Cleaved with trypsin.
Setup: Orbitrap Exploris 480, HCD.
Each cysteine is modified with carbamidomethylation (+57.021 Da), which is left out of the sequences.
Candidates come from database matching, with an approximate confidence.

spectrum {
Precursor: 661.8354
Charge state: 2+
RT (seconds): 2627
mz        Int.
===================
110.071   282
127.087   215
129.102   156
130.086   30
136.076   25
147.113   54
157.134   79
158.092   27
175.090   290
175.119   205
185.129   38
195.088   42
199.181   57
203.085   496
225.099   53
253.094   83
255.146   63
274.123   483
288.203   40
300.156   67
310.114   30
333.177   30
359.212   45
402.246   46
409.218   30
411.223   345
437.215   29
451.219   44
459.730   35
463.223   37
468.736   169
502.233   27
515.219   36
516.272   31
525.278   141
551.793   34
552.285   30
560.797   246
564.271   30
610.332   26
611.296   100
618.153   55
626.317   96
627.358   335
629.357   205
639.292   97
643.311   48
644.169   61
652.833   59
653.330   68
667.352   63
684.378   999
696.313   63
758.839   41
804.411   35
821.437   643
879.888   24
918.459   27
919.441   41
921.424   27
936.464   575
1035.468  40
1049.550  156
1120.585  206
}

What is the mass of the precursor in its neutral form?
M = (m/z − 1.00728) × 2 = 1321.656 Da.

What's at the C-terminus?
Arginine (R)

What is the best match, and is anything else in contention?
AMAIDHGPQNIR (very strong)

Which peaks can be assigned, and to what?
175.119 → y1+
288.203 → y2+
402.246 → y3+
627.358 → y5+
684.378 → y6+
821.437 → y7+
411.223 → y7++
936.464 → y8+
468.736 → y8++
1049.550 → y9+
525.278 → y9++
1120.585 → y10+
560.797 → y10++
626.317 → y11++
203.085 → b2+
274.123 → b3+
502.233 → b5+
639.292 → b6+
696.313 → b7+
921.424 → b9+
1035.468 → b10+
158.092 → y1-NH3+
610.332 → y5-NH3+
667.352 → y6-NH3+
804.411 → y7-NH3+
918.459 → y8-H2O+
919.441 → y8-NH3+
459.730 → y8-H2O++
516.272 → y9-H2O++
551.793 → y10-H2O++
552.285 → y10-NH3++
175.090 → a2+
611.296 → a6+
652.833 → parent-H2O++
157.134 → int. AI-CO
185.129 → int. AI
195.088 → int. HG
225.099 → int. DH-CO
253.094 → int. DH
300.156 → int. AID
310.114 → int. DHG
437.215 → int. AIDH
110.071 → imm. H
653.330 → parent-H2O++ iso1